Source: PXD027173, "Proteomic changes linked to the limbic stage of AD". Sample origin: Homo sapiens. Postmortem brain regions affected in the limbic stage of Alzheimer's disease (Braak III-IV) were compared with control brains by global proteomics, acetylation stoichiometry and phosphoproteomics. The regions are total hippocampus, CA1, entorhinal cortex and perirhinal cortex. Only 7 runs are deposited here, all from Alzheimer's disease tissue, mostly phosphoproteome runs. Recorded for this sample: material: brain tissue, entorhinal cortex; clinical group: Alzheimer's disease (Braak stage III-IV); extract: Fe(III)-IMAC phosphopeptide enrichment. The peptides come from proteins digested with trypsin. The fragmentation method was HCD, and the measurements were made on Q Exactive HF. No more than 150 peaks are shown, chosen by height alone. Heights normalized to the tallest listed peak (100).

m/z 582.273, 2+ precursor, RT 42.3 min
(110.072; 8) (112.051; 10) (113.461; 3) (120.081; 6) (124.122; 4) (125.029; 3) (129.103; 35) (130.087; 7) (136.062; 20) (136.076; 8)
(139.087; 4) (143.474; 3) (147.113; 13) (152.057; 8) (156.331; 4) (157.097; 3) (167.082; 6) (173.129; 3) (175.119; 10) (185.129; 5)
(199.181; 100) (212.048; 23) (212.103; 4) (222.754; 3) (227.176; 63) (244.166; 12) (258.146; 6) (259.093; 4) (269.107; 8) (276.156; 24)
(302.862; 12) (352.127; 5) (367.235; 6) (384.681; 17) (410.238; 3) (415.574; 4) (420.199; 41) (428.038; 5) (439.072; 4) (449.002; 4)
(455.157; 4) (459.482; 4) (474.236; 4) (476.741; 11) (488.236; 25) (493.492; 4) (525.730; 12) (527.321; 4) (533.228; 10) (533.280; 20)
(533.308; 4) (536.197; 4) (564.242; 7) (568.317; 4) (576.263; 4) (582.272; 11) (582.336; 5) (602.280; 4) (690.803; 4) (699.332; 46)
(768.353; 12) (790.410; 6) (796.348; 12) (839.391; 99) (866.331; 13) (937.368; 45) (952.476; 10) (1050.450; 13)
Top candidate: ILAS(ph)PNPDEK
Confidence: 0.99
PTMs: phosphorylation on S4 | Chemical formula: C47H79N12O20P | Matched intensity: 71% | Backbone bonds with an ion: 8 of 9 | Protein: Syntaxin-1A (STX1A, Q16623) | Organism: Homo sapiens | Specificity: one end was not made by the enzyme | Residues whose order the peaks leave open: P7-D8
Fragment matches: y1 = 147.113 | y2 = 276.156 | y4 = 488.236 | y5 = 602.280 | y6 = 699.332 | y7 = 866.331 | y8 = 937.368 | y9 = 1050.450 | y9++ = 525.730 | b2 = 227.176 | y1-H2O = 129.103 | y1-NH3 = 130.087 | y2-H2O = 258.146 | y7-H3PO4 = 768.353 | y7-H3PO4++ = 384.681 | y8-H3PO4 = 839.391 | y8-H3PO4++ = 420.199 | y9-H3PO4 = 952.476 | y9-H3PO4++ = 476.741 | b4-H3PO4 = 367.235 | b8-H3PO4 = 790.410 | a2 = 199.181 | precursor-H3PO4++ = 533.280 | precursor++ = 582.272 | internal LA = 185.129 | internal PN = 212.103 | internal LAS(ph) = 352.127